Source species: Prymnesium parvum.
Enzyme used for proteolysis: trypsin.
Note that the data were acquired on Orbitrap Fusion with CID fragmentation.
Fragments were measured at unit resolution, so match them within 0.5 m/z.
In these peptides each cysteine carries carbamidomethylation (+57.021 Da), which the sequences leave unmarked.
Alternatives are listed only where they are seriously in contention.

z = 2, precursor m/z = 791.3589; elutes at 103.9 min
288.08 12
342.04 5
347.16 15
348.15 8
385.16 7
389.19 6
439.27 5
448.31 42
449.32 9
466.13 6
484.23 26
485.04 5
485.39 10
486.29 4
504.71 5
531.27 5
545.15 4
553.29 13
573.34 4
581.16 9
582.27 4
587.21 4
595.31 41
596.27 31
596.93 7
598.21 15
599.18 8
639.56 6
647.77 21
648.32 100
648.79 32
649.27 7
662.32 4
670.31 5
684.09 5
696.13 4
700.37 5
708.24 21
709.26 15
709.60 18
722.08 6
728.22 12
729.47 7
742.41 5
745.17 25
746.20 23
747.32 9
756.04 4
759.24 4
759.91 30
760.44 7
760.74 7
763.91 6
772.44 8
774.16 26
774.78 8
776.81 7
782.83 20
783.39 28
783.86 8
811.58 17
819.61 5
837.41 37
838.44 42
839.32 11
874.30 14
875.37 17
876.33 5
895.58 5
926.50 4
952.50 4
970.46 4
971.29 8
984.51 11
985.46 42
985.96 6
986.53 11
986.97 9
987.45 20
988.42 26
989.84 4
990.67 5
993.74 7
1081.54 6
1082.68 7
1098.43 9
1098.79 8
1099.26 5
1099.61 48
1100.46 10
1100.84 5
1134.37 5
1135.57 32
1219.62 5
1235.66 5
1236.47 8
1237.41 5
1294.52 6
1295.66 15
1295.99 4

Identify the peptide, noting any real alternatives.
DGDPVNFELFTGDR
Match confidence: 99%

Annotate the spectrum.
ion	m/z
y3+	347.16
y4+	448.31
y5+	595.31
y6+	708.24
y7+	837.41
y8+	984.51
y9+	1098.43
y11++	648.32
b3+	288.08
b4+	385.16
b5+	484.23
b6+	598.21
b8+	874.30
b9+	987.45
b11+	1235.66
y9-NH3+	1081.54
b5-H2O+	466.13
b6-NH3+	581.16
b7-NH3+	728.22
b9-NH3+	970.46
y4+ isotope	449.32
b5+ isotope	485.04
b6-NH3+ isotope	582.27
b6+ isotope	599.18